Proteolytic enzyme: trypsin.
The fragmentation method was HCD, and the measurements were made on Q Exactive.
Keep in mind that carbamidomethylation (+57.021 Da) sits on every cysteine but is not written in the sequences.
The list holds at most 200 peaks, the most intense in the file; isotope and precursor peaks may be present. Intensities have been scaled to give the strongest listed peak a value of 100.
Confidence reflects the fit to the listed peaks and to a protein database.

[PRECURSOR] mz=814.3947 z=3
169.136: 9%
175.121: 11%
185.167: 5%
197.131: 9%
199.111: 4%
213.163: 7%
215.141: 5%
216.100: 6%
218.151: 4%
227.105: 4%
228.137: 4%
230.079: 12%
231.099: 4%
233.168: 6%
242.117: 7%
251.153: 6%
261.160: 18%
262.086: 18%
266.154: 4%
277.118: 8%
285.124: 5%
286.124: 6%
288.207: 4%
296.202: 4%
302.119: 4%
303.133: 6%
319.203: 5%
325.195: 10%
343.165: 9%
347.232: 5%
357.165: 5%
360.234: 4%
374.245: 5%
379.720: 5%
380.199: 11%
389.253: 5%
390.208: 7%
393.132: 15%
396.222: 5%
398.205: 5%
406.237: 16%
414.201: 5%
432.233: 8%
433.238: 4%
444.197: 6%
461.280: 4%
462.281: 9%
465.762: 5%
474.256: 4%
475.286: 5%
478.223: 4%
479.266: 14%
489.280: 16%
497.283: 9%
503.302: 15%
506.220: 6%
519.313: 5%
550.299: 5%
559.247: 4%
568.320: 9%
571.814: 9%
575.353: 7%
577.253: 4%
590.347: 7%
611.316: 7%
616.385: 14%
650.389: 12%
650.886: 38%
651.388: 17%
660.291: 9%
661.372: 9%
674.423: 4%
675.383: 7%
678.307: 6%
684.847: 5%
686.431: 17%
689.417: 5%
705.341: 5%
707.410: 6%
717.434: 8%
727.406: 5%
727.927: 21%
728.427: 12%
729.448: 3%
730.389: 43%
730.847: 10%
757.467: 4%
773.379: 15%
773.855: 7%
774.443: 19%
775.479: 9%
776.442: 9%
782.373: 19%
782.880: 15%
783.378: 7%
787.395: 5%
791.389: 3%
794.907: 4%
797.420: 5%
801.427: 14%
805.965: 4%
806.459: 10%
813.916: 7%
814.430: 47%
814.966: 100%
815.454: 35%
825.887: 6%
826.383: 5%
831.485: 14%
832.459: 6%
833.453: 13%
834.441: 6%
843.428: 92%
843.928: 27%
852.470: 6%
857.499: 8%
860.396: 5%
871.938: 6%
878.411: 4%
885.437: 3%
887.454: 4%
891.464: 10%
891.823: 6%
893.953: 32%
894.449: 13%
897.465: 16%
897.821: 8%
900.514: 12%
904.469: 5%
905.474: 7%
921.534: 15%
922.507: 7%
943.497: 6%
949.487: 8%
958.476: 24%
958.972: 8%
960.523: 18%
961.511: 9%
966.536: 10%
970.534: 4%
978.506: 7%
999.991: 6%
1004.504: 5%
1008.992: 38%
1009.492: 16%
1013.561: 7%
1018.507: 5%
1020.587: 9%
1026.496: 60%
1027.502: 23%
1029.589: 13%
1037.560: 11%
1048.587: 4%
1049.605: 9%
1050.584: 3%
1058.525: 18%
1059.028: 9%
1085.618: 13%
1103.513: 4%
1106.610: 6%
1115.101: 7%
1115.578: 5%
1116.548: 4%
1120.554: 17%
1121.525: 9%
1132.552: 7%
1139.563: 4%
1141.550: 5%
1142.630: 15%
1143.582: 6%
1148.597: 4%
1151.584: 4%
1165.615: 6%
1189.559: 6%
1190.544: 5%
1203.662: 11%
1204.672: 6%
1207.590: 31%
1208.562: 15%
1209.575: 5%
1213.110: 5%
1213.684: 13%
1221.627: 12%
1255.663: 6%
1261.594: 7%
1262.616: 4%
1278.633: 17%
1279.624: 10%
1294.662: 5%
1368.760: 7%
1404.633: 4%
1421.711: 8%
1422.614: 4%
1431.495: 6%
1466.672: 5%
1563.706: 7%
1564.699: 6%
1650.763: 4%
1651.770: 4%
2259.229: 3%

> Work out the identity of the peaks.
175.12,y1
288.21,y2
389.25,y3
503.30,y4
616.39,y5
717.43,y6
831.49,y7
960.52,y8
1120.55,y9
1207.59,y10
1278.63,y11
705.34,y12++
1466.67,y13
782.37,y14++
1650.76,y15
825.89,y15++
262.09,b2
393.13,b3
506.22,b4
577.25,b5
678.31,b6
791.39,b7
878.41,b8
943.50,y8-NH3
1103.51,y9-NH3
1189.56,y10-H2O
1190.54,y10-NH3
1261.59,y11-NH3
773.86,y14-NH3++
559.25,b5-H2O
660.29,b6-H2O
773.38,b7-H2O
860.40,b8-H2O
478.22,a4
782.88,y14++ isotope
783.38,y14++ 2nd isotope
826.38,y15++ isotope
1651.77,y15 isotope

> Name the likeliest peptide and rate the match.
TCMIATISPGMASCENTLNTLR
Match confidence: 0.99